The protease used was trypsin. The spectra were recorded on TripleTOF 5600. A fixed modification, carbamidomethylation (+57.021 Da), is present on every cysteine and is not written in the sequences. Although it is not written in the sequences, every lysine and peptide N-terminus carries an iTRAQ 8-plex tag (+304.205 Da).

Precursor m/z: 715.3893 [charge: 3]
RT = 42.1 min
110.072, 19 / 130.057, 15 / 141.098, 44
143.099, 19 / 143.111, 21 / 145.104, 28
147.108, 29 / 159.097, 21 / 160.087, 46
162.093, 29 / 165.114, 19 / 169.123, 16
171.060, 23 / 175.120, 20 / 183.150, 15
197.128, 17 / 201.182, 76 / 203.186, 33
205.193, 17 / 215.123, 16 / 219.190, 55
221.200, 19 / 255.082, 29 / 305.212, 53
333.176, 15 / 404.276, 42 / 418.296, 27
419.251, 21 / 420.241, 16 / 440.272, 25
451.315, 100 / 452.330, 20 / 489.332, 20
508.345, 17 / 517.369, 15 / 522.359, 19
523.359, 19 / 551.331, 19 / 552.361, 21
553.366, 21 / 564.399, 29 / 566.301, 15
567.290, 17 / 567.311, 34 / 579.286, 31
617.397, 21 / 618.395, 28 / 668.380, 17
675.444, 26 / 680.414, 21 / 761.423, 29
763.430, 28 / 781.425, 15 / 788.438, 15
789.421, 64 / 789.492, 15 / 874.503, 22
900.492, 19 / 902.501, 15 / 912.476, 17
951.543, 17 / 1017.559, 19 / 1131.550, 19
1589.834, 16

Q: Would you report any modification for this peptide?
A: Modifications to report: none.

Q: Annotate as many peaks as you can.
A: 451.32 [y(1)] | 522.36 [y(2)] | 900.49 [y(5)] | 419.25 [b(1)] | 579.29 [b(2)] | 789.42 [b(4)] | 902.50 [b(5)] | 761.42 [a(4)] | 305.21 [whole tag]

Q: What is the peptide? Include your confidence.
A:
1. NCPLIDNICAFAK 99%